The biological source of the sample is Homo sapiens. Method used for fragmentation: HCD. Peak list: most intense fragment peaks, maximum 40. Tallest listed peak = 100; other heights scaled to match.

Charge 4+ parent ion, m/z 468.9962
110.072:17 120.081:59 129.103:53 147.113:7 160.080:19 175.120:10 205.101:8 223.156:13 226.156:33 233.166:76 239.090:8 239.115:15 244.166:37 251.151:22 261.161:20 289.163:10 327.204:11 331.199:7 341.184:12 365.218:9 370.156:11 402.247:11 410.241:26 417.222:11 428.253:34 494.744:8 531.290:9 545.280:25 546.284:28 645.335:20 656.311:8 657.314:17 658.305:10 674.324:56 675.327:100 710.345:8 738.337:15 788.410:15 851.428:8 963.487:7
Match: MTHLHMRPSEPKPSPK [probable]
Modifications: none | Chemical formula: C81H133N25O22S2 | Error: +3.1 ppm | Matched intensity: 28% | From protein: Forkhead box protein P2 (FOXP2, O15409) | Protein positions: 406-421 | Neutral mass: 1871.956 Da | Order not fixed by the main ion series: M1-H3, L4-E10, P11-K12
Peak identities: imm H at 110.072, y_1-H2O at 129.103, y_1 at 147.113, a_2 at 205.101, y_2-H2O at 226.156, y_2 at 244.166, y_6 2+ at 327.204, y_3 at 331.199, b_3 at 370.156, y_4-H2O at 410.241, y_4 at 428.253